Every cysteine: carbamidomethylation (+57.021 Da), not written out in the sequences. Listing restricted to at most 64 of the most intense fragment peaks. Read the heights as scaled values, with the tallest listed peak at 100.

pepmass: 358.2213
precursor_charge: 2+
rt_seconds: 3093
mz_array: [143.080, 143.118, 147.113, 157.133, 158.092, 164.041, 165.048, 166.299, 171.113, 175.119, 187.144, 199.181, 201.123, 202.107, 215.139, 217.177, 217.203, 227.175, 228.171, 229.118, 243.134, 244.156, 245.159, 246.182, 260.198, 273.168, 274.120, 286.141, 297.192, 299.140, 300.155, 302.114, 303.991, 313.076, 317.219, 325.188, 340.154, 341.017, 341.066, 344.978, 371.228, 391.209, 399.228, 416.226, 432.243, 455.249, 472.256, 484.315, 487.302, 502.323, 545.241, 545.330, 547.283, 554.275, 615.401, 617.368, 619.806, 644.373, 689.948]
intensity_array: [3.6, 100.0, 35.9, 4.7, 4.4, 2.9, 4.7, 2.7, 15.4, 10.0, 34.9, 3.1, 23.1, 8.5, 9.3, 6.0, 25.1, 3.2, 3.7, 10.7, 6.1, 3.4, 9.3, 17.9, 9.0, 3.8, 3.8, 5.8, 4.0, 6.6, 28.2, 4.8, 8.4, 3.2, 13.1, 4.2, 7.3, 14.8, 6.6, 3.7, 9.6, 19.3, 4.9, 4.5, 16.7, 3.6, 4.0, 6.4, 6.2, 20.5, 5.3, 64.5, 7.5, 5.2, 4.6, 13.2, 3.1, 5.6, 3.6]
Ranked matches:
#1 GILDAVK (prob. 90%)
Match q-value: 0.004
Order taken from the database: G1-I2
Ions assigned: 143.12 a2; 147.11 y1; 171.11 b2; 228.17 y2-H2O; 246.18 y2; 273.17 y5²⁺; 286.14 int(DAV); 300.16 int(LDA); 317.22 y3; 371.23 a4; 399.23 b4; 432.24 y4; 545.33 y5

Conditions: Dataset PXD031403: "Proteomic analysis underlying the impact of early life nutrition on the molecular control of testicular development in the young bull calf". The sample comes from Bos taurus. Sample details: material: testes parenchyma. The digesting enzyme was trypsin. The mass spectrometer used was Q Exactive, with HCD as the fragmentation method.